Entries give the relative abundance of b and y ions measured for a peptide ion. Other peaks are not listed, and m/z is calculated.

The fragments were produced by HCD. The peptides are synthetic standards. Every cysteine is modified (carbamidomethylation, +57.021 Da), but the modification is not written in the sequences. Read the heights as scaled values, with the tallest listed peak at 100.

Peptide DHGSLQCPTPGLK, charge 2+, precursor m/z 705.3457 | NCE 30
- [147.11,24] = y_1
- [253.09,100] = b_2
- [260.20,8] = y_2
- [310.11,25] = b_3
- [317.22,3] = y_3
- [397.15,16] = b_4
- [414.27,67] = y_4
- [510.23,12] = b_5
- [612.37,29] = y_6
- [638.29,15] = b_6
- [647.83,30] = y_12(2+)
- [772.40,23] = y_7
- [798.32,17] = b_7
- [900.46,16] = y_8
- [996.42,15] = b_9
- [1013.54,13] = y_9
- [1100.58,20] = y_10
- [1150.49,8] = b_11
- [1157.60,84] = y_11
- [1263.58,8] = b_12

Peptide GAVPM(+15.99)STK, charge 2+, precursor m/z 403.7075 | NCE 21
- [129.07,5] = b_2
- [147.11,1] = y_1
- [228.13,20] = b_3
- [290.14,21] = y_5(2+)
- [335.19,1] = y_3
- [339.68,20] = y_6(2+)
- [482.23,1] = y_4
- [579.28,100] = y_5
- [678.35,9] = y_6

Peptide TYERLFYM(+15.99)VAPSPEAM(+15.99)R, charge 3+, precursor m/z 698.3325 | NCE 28
- [175.12,2] = y_1
- [265.12,3] = b_2
- [310.15,4] = y_5(2+)
- [402.19,18] = y_7(2+)
- [487.24,8] = y_9(2+)
- [487.24,8] = b_7(2+)
- [560.76,47] = y_10(2+)
- [560.76,47] = b_8(2+)
- [610.29,12] = b_9(2+)
- [619.29,14] = y_5
- [663.35,7] = b_5
- [706.32,2] = y_6
- [803.37,100] = y_7
- [810.41,13] = b_6
- [874.41,8] = y_8
- [973.48,18] = y_9
- [973.48,18] = b_7
- [1120.51,23] = y_10
- [1120.51,23] = b_8
- [1219.58,3] = b_9
- [1290.62,10] = b_10

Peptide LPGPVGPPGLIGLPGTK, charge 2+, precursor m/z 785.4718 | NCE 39
- [147.11,22] = y_1
- [211.14,27] = b_2
- [248.16,14] = y_2
- [268.17,16] = b_3
- [305.18,11] = y_3
- [365.22,12] = b_4
- [402.23,100] = y_4
- [464.29,4] = b_5
- [476.79,4] = y_10(2+)
- [515.32,3] = y_5
- [521.31,7] = b_6
- [525.32,12] = y_11(2+)
- [572.34,17] = y_6
- [618.36,4] = b_7
- [651.89,4] = y_14(2+)
- [685.42,7] = y_7
- [728.93,3] = y_16(2+)
- [772.44,10] = b_9
- [855.53,3] = y_9
- [885.52,9] = b_10
- [952.58,10] = y_10
- [1049.64,17] = y_11
- [1055.62,10] = b_12
- [1106.66,18] = y_12
- [1359.80,3] = y_15

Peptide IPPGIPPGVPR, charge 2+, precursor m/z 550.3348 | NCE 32
- [175.12,3] = y_1
- [211.14,19] = b_2
- [272.17,1] = y_2
- [308.20,1] = b_3
- [311.69,11] = y_6(2+)
- [365.22,17] = b_4
- [428.26,1] = y_4
- [445.27,10] = y_9(2+)
- [478.30,8] = b_5
- [493.79,100] = y_10(2+)
- [525.31,3] = y_5
- [622.37,46] = y_6
- [729.43,1] = b_8
- [735.45,1] = y_7
- [792.47,5] = y_8
- [889.53,76] = y_9
- [986.58,2] = y_10

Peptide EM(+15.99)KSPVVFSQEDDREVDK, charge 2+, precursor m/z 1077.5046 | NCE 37
- [277.09,35] = b_2
- [492.21,27] = b_4
- [646.35,69] = y_5
- [761.38,81] = y_6
- [875.42,30] = y_15(2+)
- [1220.54,39] = y_10
- [1367.61,100] = y_11
- [1466.68,43] = y_12
- [1662.80,93] = y_14
- [1749.83,30] = y_15

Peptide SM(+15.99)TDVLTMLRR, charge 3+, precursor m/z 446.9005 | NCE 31
- [175.12,13] = y_1
- [235.07,11] = b_2
- [336.12,1] = b_3
- [338.70,6] = y_5(2+)
- [395.24,12] = y_6(2+)
- [444.30,1] = y_3
- [444.78,44] = y_7(2+)
- [502.29,36] = y_8(2+)
- [552.81,100] = y_9(2+)
- [575.34,1] = y_4
- [626.33,5] = y_10(2+)
- [676.39,3] = y_5
- [789.48,1] = y_6

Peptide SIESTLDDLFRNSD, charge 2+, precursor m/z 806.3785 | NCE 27
- [134.04,2] = y_1
- [201.12,100] = b_2
- [221.08,11] = y_2
- [330.17,54] = b_3
- [335.12,12] = y_3
- [417.20,17] = b_4
- [491.22,61] = y_8(2+)
- [491.22,61] = y_4
- [518.25,7] = b_5
- [547.76,1] = y_9(2+)
- [598.28,2] = y_10(2+)
- [631.33,6] = b_6
- [638.29,51] = y_5
- [641.80,2] = y_11(2+)
- [696.34,4] = b_12(2+)
- [706.32,14] = y_12(2+)
- [739.86,8] = b_13(2+)
- [746.36,5] = b_7
- [751.37,25] = y_6
- [762.86,1] = y_13(2+)
- [861.38,5] = b_8
- [866.40,37] = y_7
- [974.47,3] = b_9
- [981.43,86] = y_8
- [1094.51,53] = y_9
- [1121.54,2] = b_10
- [1195.56,32] = y_10
- [1277.64,13] = b_11
- [1282.59,56] = y_11
- [1391.68,3] = b_12
- [1411.63,44] = y_12

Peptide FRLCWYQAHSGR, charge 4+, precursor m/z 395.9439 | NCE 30
- [175.12,16] = y_1
- [228.62,24] = y_4(2+)
- [232.14,11] = y_2
- [264.14,16] = y_5(2+)
- [304.18,61] = b_2
- [319.17,83] = y_3
- [328.17,9] = y_6(2+)
- [409.70,40] = y_7(2+)
- [417.26,23] = b_3
- [456.23,57] = y_4
- [478.57,11] = y_11(3+)
- [502.74,4] = y_8(2+)
- [527.27,100] = y_5
- [577.29,61] = b_4
- [655.33,40] = y_6
- [763.37,9] = b_5

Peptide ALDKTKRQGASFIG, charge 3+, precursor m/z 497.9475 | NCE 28
- [185.13,2] = b_2
- [189.12,5] = y_2
- [300.16,1] = b_3
- [428.25,1] = b_4
- [499.79,1] = b_9(2+)
- [529.30,1] = b_5
- [535.31,1] = b_10(2+)
- [551.28,1] = y_6
- [578.83,7] = b_11(2+)
- [596.84,1] = y_11(2+)
- [652.36,100] = b_12(2+)
- [654.36,2] = y_12(2+)
- [708.90,6] = b_13(2+)

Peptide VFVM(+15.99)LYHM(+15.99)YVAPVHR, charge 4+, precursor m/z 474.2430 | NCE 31
- [175.12,20] = y_1
- [247.14,32] = b_2
- [254.65,33] = y_4(2+)
- [290.17,9] = y_5(2+)
- [312.18,19] = y_2
- [346.21,1] = b_3
- [411.25,14] = y_3
- [494.76,3] = y_8(2+)
- [508.30,100] = y_4
- [516.92,1] = y_12(3+)
- [527.25,5] = b_8(2+)
- [549.94,1] = y_13(3+)
- [563.28,17] = y_9(2+)
- [579.34,67] = y_5
- [608.78,1] = b_9(2+)
- [644.82,10] = y_10(2+)
- [678.40,20] = y_6
- [701.36,13] = y_11(2+)
- [774.88,28] = y_12(2+)
- [824.41,5] = y_13(2+)
- [841.47,17] = y_7
- [988.50,7] = y_8
- [1053.49,1] = b_8
- [1125.56,1] = y_9
- [1216.55,1] = b_9

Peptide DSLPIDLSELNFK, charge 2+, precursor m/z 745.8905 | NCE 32
- [147.11,7] = y_1
- [203.07,26] = b_2
- [294.18,14] = y_2
- [316.15,8] = b_3
- [408.22,24] = y_3
- [413.20,9] = b_4
- [425.74,1] = y_7(2+)
- [521.31,23] = y_4
- [526.29,6] = b_5
- [539.79,1] = y_9(2+)
- [588.32,100] = y_10(2+)
- [641.31,1] = b_6
- [644.86,7] = y_11(2+)
- [650.35,15] = y_5
- [737.38,48] = y_6
- [754.40,1] = b_7
- [850.47,31] = y_7
- [965.49,98] = y_8
- [1078.58,28] = y_9
- [1175.63,87] = y_10
- [1288.71,1] = y_11

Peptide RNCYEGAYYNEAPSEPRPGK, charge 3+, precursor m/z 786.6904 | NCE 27
- [204.13,1] = y_2
- [216.09,2] = b_3(2+)
- [271.15,1] = b_2
- [277.67,2] = y_5(2+)
- [301.19,2] = y_3
- [385.71,1] = y_7(2+)
- [390.66,2] = b_6(2+)
- [426.18,6] = b_7(2+)
- [431.18,1] = b_3
- [434.24,40] = y_8(2+)
- [469.76,13] = y_9(2+)
- [507.71,8] = b_8(2+)
- [534.28,2] = y_10(2+)
- [554.34,21] = y_5
- [589.24,6] = b_9(2+)
- [591.30,4] = y_11(2+)
- [594.25,3] = b_4
- [646.26,7] = b_10(2+)
- [672.83,4] = y_12(2+)
- [683.38,3] = y_6
- [710.78,40] = b_11(2+)
- [723.29,7] = b_5
- [746.30,4] = b_12(2+)
- [754.36,2] = y_13(2+)
- [770.42,8] = y_7
- [780.31,5] = b_6
- [851.35,28] = b_7
- [867.47,100] = y_8
- [902.87,1] = b_15(2+)
- [938.51,20] = y_9
- [1014.41,35] = b_8
- [1029.44,1] = b_17(2+)
- [1067.55,7] = y_10
- [1177.47,15] = b_9
- [1181.59,8] = y_11
- [1291.52,4] = b_10
- [1344.65,2] = y_12
- [1420.56,6] = b_11
- [1491.60,10] = b_12